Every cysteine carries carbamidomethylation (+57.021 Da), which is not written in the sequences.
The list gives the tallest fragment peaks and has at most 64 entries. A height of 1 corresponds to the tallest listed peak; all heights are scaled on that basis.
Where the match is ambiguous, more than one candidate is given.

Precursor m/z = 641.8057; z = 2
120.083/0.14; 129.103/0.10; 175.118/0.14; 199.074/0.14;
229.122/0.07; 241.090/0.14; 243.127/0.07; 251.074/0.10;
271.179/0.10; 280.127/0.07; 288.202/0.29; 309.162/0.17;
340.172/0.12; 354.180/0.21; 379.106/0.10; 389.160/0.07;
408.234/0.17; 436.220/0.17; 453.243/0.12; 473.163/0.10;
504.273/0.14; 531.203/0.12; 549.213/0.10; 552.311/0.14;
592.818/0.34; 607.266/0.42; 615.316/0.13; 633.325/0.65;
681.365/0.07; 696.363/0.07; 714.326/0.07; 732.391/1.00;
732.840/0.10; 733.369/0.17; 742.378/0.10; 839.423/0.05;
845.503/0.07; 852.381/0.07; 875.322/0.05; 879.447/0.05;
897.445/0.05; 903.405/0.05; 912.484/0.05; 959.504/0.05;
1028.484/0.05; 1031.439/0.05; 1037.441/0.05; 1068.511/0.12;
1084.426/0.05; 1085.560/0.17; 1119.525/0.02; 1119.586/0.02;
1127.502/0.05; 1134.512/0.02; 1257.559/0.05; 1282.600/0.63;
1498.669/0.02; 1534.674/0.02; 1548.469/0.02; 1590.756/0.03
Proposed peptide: VGS[+79.9663]NLVESEIR
Probability correct: 99%
Competing matches: n/a
Modifications: phosphorylation on S3
Precursor error: +0.2 ppm
Share of listed intensity explained: 51%
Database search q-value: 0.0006
Neutral mass: 1281.597 Da
Identified fragments: 732.391 [y6] | 633.325 [y5] | 1282.600 [precursor] | 592.818 [precursor-H3PO4++] | 288.202 [y2] | 1085.560 [y10-H3PO4] | 175.118 [y1] | 504.273 [y4] | 552.311 [b6-H3PO4] | 615.316 [y5-H2O] | 453.243 [b5-H3PO4] | 129.103 [a2] | 271.179 [y2-NH3] | 681.365 [b7-H3PO4] | 897.445 [b9-H3PO4] | 959.504 [y8]

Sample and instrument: The sample: organism: Physcomitrella patens. The digesting enzyme was trypsin. The measurements were made on TripleTOF 5600.